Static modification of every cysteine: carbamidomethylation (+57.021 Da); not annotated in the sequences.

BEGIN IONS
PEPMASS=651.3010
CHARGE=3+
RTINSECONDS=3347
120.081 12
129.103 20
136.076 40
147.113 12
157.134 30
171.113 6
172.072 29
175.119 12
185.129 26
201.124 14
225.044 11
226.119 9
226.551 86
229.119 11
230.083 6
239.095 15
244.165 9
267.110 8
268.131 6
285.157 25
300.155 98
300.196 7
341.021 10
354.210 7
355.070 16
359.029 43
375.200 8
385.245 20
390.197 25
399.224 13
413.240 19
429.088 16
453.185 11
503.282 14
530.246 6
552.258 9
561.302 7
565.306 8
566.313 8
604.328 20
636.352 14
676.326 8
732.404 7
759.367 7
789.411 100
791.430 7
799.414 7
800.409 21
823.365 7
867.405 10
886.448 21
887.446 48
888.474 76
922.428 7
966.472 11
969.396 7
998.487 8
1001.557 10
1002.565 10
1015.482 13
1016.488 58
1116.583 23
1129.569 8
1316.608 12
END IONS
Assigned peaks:
mz,ion
147.113,y1 +K
375.200,y3 +NN
561.302,y5 +SV
676.326,y6 +D
823.365,y7 +M[Oxidation]
267.110,b2 +EH
453.185,b3 +W
552.258,b4 +V
867.405,b7 +VTD
966.472,b8 +V
129.103,y1-H2O
759.367,y7-CH4SO
922.428,y8-CH4SO
969.396,y8-NH3
136.076,imm Y
Putative IDs:
#1 EHWVVTDVYM[Oxidation]DSVNNK	90%
Molecular formula: C85H126N22O29S | Calculated monoisotopic mass: 1950.8782 Da | Cleavages seen: 10 of 15 | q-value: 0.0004 | Order taken from the database: E1-H2, V5-D7, S12-V13
Likely interfering peptide: NGLESYAYNLR/2 at m/z 650.32, with b2 172.072, y1 175.119, b3 285.157, y5 636.352, y6 799.414, y7 886.448, y8 1015.482

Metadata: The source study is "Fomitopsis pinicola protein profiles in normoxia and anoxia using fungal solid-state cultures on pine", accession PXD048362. Species of origin: Fomitopsis pinicola. Digested with trypsin. The instrument used was Orbitrap Exploris 480.